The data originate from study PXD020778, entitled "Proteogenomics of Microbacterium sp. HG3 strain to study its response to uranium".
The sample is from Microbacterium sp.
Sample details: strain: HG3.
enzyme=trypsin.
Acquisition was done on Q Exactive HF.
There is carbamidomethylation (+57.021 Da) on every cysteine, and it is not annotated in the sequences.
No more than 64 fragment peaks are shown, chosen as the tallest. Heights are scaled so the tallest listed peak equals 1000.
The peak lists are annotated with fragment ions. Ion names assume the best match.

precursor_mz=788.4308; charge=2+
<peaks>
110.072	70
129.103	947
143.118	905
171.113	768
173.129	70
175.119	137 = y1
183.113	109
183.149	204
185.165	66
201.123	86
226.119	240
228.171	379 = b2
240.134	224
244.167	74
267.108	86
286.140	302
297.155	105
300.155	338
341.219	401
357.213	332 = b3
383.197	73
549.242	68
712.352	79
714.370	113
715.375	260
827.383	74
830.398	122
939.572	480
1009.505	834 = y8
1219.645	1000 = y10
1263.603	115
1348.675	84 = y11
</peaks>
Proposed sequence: VKEPIPQEYGFLR (0.90)
Modified residues: none
Molecular formula: C74H114N18O20
Calculated mass: 1574.8457 Da
Precursor mass error: +0.9 ppm
Intensity explained: 30%
Backbone bonds with an ion: 4 of 12
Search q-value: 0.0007
Residues the ladder does not order: V1-K2, P4-I5, P6-L12